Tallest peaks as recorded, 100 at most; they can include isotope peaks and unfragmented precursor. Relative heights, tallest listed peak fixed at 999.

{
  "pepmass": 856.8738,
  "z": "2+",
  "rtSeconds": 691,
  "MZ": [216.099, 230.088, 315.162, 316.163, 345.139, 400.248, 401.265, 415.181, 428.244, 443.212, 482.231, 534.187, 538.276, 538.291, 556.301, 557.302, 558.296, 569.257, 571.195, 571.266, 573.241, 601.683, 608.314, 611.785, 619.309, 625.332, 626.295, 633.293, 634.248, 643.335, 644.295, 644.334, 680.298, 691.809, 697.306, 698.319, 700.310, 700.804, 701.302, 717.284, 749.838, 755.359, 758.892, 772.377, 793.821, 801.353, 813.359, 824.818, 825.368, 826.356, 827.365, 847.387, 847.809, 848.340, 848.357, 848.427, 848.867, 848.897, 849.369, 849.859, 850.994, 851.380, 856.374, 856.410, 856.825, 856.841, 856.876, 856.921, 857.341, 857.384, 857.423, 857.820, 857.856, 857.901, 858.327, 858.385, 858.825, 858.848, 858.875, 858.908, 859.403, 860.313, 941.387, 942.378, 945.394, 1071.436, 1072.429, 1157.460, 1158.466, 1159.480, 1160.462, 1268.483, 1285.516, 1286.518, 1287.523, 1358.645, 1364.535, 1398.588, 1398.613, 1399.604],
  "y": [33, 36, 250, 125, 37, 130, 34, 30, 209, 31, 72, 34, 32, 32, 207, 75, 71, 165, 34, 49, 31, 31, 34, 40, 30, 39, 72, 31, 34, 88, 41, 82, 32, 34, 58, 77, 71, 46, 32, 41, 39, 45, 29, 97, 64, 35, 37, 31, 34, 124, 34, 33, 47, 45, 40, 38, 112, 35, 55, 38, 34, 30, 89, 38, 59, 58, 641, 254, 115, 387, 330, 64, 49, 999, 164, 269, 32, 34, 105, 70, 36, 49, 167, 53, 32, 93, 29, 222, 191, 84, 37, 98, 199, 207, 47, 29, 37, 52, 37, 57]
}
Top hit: SQVLQSEDEQSSYGR, probability 0.90
PTMs: none
Elemental formula: C69H109N21O30
Share of listed intensity explained: 46%
Marked peaks:
p^2 856.876
p^2+i 857.384
b_3 315.162
y_10 1157.460
b_4 428.244
b_5 556.301
y_11+i 1286.518
y_11 1285.516
y_10+i 1158.466
y_8 941.387
y_5 569.257
a_4 400.248
b_3+i 316.163
y_7 826.356
y_11-17 1268.483
b_7 772.377
b_6 643.335
b_5+i 557.302
y_4 482.231
y_6 697.306
y_12+i 1399.604
y_11+2i 1287.523
b_7-17 755.359
p-17^2 848.357
b_6-18 625.332
y_14^2 813.359
internal-QSE 345.139
y_12 1398.613
y_7+i 827.365
y_11-18^2 634.248
b_2 216.099
b_5-18 538.291
y_6-17 680.298

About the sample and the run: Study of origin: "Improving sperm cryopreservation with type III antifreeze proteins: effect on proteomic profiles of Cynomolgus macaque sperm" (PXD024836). Proteolysis: trypsin. Which instrument? timsTOF Pro.